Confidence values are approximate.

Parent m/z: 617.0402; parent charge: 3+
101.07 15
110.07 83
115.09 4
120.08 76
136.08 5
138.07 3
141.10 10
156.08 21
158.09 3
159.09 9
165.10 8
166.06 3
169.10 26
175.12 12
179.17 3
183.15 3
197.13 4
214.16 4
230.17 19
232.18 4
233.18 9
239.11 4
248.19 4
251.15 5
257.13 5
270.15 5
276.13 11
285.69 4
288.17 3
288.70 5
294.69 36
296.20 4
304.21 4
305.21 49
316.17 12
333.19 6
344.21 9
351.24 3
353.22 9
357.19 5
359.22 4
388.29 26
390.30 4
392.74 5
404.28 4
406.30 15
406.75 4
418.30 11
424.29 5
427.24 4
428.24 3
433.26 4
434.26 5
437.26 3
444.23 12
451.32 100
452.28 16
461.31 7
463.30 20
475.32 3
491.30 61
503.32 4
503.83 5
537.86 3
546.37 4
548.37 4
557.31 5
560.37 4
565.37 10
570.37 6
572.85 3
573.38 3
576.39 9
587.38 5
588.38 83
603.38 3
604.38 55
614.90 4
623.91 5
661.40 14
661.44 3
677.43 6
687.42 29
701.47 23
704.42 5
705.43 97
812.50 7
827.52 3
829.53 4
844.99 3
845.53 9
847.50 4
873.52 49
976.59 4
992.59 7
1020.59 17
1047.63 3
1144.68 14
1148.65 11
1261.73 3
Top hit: [+304.2071]-WITPAFQIHK[+304.2071] (0.99)
Molecular formula: C77[13C]14H139N17[15N]4O19 | Calculated monoisotopic mass: 1848.0907 Da | Explained intensity: 72% | Neutral mass: 1848.099 Da | Order taken from the database: none
Interpreted peaks: {"451.32": "y1+", "588.38": "y2+", "294.69": "y2++", "701.47": "y3+", "351.24": "y3++", "829.53": "y4+", "976.59": "y5+", "1047.63": "y6+", "1144.68": "y7+", "572.85": "y7++", "491.30": "b1+", "604.38": "b2+", "705.43": "b3+", "873.52": "b5+", "1020.59": "b6+", "1148.65": "b7+", "1261.73": "b8+", "570.37": "y2-H2O+", "812.50": "y4-NH3+", "406.75": "y4-NH3++", "687.42": "b3-H2O+", "463.30": "a1+", "576.39": "a2+", "677.43": "a3+", "845.53": "a5+", "992.59": "a6+", "141.10": "internal PA-CO", "169.10": "internal PA", "251.15": "internal IH", "270.15": "internal TPA", "276.13": "internal FQ", "316.17": "internal PAF", "444.23": "internal PAFQ", "557.31": "internal PAFQI", "101.07": "Q immonium", "110.07": "H immonium", "120.08": "F immonium", "159.09": "W immonium", "305.21": "cleaved tag"}

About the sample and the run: The sample originates from Mus musculus. The study examines how protein solubility changes in mouse liver with age, profiling soluble and insoluble (insolubilome) protein fractions. Liver tissue fractions from mice of different ages were TMT 18-plex labelled, pooled and fractionated, so each run holds all conditions. Sample details: run type: fraction series; material: liver; fraction: 22. Proteins were subjected to digestion with trypsin. Mass spectrometer: Orbitrap Exploris 480. Fragmentation method: HCD.